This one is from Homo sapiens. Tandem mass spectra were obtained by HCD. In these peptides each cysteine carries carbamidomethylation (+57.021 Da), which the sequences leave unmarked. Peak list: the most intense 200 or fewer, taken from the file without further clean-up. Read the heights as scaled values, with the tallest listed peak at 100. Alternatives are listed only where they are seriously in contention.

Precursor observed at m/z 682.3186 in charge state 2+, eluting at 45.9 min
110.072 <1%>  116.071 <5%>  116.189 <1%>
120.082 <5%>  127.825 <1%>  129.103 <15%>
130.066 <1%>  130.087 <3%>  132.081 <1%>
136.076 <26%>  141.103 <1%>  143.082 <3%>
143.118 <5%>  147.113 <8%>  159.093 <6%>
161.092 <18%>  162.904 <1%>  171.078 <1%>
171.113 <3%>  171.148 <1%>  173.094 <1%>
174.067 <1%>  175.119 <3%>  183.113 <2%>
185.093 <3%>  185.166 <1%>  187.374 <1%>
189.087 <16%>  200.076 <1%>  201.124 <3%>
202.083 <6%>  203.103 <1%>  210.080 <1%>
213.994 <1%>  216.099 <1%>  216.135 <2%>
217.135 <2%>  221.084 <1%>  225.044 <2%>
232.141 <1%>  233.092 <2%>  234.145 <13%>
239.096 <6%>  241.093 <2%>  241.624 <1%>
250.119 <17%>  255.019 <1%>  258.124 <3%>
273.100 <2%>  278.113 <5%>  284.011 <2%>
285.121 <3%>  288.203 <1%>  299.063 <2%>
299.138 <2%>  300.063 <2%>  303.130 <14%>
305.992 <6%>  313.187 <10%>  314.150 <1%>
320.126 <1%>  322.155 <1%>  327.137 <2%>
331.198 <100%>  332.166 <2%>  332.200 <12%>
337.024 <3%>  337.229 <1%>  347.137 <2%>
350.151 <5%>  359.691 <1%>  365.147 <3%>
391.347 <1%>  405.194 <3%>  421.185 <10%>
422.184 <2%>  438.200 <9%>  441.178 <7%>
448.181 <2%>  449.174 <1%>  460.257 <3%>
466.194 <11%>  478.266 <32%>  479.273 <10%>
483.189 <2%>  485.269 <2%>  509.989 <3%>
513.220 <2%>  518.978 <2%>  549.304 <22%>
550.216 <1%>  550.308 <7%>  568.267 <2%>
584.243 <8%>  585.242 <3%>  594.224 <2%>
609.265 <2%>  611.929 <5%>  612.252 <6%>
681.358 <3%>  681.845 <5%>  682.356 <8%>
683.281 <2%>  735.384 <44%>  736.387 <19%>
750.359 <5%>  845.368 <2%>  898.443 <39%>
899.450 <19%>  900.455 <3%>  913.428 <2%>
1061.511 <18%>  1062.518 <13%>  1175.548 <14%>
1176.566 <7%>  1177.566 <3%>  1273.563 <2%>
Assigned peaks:
- y1, 147.11
- y2, 234.15
- y3, 331.20
- y4, 478.27
- y5, 549.30
- y6, 735.38
- y7, 898.44
- y8, 1061.51
- y9, 1175.55
- b2, 189.09
- b3, 303.13
- b4, 466.19
- y1-18, 129.10
- y1-17, 130.09
- y2-18, 216.14
- y3-18, 313.19
- y4-18, 460.26
- b2-18, 171.08
- b3-18, 285.12
- b4-18, 448.18
- a2, 161.09
- a4, 438.20
- int PS, 185.09
- int SN, 202.08
- int NY-28, 250.12
- int WA, 258.12
- int NY, 278.11
- int YY-28, 299.14
- int YW-28, 322.16
- int YY, 327.14
- int SNY-18, 347.14
- int YW, 350.15
- int SNY, 365.15
- int WAF, 405.19
- int YWA, 421.19
- int NYY, 441.18
- immonium F, 120.08
- immonium Y, 136.08
- immonium W, 159.09
- y3 13C, 332.20
- int YWA 13C, 422.18
- y4 13C, 479.27
- y5 13C, 550.31
- y6 13C, 736.39
- y7 13C, 899.45
- y7 13C2, 900.46
- y8 13C, 1062.52
Matches:
#1 TSNYYWAFPSK (prob. 99%)
Molecular formula: C66H86N14O18 | Monoisotopic mass: 1362.6245 Da | Precursor error: -1.3 ppm | Species: Homo sapiens | Residues whose order the peaks leave open: T1-S2